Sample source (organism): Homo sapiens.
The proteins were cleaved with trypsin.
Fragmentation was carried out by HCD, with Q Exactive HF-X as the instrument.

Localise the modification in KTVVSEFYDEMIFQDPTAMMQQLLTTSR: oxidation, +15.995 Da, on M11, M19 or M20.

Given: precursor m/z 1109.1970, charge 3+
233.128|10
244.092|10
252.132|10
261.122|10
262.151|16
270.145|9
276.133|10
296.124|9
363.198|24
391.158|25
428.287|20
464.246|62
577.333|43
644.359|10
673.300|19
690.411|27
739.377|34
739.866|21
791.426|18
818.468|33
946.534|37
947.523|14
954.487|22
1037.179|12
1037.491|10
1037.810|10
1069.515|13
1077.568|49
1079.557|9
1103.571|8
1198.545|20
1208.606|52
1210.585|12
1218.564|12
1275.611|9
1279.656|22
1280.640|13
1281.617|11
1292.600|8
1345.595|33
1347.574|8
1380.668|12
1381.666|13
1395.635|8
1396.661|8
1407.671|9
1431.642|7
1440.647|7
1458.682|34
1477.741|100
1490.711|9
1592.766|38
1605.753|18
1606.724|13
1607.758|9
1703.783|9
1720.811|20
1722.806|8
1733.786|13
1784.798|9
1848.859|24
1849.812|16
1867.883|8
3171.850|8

For y10+ at 1208.606, y13+ at 1477.741 and y14+ at 1592.766, M11 gives a match and placement on M19 gives none. Looking at y9+ at 1077.568, y10+ at 1208.606 and y13+ at 1477.741, the match is with M11, not with M20. Assigned site M11: KTVVSEFYDEM(+15.99)IFQDPTAMMQQLLTTSR.

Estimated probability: 99%
Ion assignments: y13+ = 1477.74, y4+ = 464.25, y10+ = 1208.61, y9+ = 1077.57, y5+ = 577.33, y14+ = 1592.77, y8+ = 946.53, y13++ = 739.38, b12+ = 1458.68, b11+ = 1345.60, y7+ = 818.47, y6+ = 690.41, internal FQD = 391.16, b15+ = 1848.86, y3+ = 363.20, b8+ = 954.49, y11+ = 1279.66, b10+ = 1198.55, y15+ = 1720.81, b4+ = 428.29, b11++ = 673.30, b13+ = 1605.75, b7+ = 791.43, y2+ = 262.15, b9+ = 1069.52, b14+ = 1733.79, internal QD = 244.09, b6+ = 644.36, internal FQ = 276.13, internal PTA-H2O = 252.13, y15-NH3+ = 1703.78, internal PTA = 270.15, y16+ = 1867.88, b12-H2O+ = 1440.65